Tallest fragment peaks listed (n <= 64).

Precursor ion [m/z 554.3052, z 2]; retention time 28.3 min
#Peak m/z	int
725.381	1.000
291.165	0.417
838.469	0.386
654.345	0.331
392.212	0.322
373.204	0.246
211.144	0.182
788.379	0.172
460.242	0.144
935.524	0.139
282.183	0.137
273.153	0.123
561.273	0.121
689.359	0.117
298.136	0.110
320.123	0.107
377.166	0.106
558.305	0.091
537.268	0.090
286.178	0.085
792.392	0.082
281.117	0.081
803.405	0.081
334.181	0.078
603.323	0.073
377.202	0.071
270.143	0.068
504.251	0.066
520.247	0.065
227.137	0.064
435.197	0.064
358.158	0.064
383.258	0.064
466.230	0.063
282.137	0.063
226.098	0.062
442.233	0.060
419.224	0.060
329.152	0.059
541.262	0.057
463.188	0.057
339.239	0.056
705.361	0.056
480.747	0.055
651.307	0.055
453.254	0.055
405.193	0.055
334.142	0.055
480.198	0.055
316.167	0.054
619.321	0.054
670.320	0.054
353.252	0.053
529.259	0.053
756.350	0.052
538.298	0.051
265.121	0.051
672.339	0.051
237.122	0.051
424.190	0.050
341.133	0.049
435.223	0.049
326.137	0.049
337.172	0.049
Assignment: TAPIAVYTSGK [confident, 99%]
Modified residues: none; Formula: C50H82N12O16; Mass error: -1.2 ppm; Matched intensity: 46%; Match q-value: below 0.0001; Observed mass: 1106.596 Da; Order taken from the database: T1-A2, V6-Y7, S9-K11
Fragment matches:
291.17	y3+ +SGK
392.21	y4+ +T
654.35	y6+ +VY
725.38	y7+ +A
838.47	y8+ +I
935.52	y9+ +P
270.14	b3+ +TAP
273.15	y3-H2O+
537.27	y5-H2O+
211.14	int PI
282.18	int API
435.22	int AVYT

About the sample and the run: Source species: Arabidopsis thaliana. Enzyme used for proteolysis: trypsin. Instrument for these spectra: maXis.